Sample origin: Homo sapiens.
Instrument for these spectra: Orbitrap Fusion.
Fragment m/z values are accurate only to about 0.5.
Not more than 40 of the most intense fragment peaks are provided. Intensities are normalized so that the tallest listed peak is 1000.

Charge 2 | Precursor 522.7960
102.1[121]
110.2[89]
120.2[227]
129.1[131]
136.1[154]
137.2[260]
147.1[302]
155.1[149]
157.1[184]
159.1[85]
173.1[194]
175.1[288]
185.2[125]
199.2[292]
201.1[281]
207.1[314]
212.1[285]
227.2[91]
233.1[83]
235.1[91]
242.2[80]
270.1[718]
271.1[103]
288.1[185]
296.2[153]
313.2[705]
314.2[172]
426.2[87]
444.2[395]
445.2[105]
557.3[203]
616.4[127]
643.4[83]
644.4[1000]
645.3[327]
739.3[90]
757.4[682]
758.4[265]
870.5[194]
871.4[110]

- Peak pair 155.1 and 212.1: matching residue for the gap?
  The step is 57.0; glycine (G) has residue mass 57.0 and matches it.

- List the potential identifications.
    SSLLSLMTGK[Label:13C(6)15N(2)] (confidence 99%)

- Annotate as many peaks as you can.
  155.1 = y_1; 212.1 = y_2; 313.2 = y_3; 444.2 = y_4; 557.3 = y_5; 644.4 = y_6; 757.4 = y_7; 870.5 = y_8; 175.1 = b_2; 288.1 = b_3; 137.2 = y_1-18; 296.2 = y_3-17; 426.2 = y_4-18; 157.1 = b_2-18; 270.1 = b_3-18; 147.1 = a_2; 445.2 = y_4 isotope; 645.3 = y_6 isotope; 758.4 = y_7 isotope; 871.4 = y_8 isotope

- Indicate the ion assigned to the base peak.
  The ion observed at m/z 644.4 is y_6. It represents the last 6 residues (SLMTGK), charge 1+.

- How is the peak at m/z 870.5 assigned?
  m/z 870.5 corresponds to y_8, i.e. the last 8 residues (LLSLMTGK), charge 1+.

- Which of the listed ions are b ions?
  b2 and b3.

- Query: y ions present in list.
  y1, y2, y3, y4, y5, y6, y7 and y8.